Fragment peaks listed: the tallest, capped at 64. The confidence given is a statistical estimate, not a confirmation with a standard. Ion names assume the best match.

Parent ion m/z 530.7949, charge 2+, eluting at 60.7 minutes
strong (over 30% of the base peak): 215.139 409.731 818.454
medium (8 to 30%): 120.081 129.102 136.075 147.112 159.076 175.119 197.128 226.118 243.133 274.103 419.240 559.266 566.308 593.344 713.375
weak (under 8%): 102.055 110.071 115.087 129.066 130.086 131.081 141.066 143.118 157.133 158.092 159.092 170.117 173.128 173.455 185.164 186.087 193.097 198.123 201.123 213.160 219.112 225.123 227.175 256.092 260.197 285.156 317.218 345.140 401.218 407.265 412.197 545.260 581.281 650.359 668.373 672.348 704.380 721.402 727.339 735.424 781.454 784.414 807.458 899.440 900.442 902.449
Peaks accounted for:
y(1) +K 147.11
y(2) +I 260.20
y(3) +F 407.27
y(4) +W 593.34
y(5) +Q 721.40
y(6) +P 818.45
y(6)++ 409.73
b(2) +EI 243.13
y(1)-H2O 129.10
y(1)-NH3 130.09
y(5)-NH3 704.38
y(6)-NH3++ 401.22
b(2)-H2O 225.12
a(1) 102.06
a(2) 215.14
internal PQ-CO 198.12
internal PQ 226.12
internal PQW 412.20
internal PQWF 559.27
internal PQWFI 672.35
imm(F) 120.08
imm(W) 159.09
Candidates, best first:
* EIPQWFIK (confidence 0.99)
Modified residues: none; Calculated mass: 1059.5753 Da; Precursor error: -0.1 ppm; Cleavages seen: 6 of 7; Source protein: Leucine--tRNA ligase (leuS, Q8XBN8); Observed mass: 1059.575 Da; Order not fixed by the main ion series: E1-I2

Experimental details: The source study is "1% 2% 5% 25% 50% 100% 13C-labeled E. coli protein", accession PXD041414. Sample origin: Escherichia coli. Escherichia coli was grown in M9 medium with glucose at several 13C atom abundances (natural abundance up to 99%) to provide partially labelled proteomes for developing and testing Aerith, a software tool that simulates and visualises isotopic envelopes of labelled peptides and metabolites. A few 50% runs were re-acquired with different precursor isolation windows. Conditions of this sample: material: cells; medium: M9 minimal medium with glucose; extract: TCA-acetone protein extract, FASP tryptic digest; treatment: 13C-glucose labelling; dose: 5% 13C atom abundance. The digestion used trypsin. Instrument: Orbitrap Fusion; fragmentation: HCD.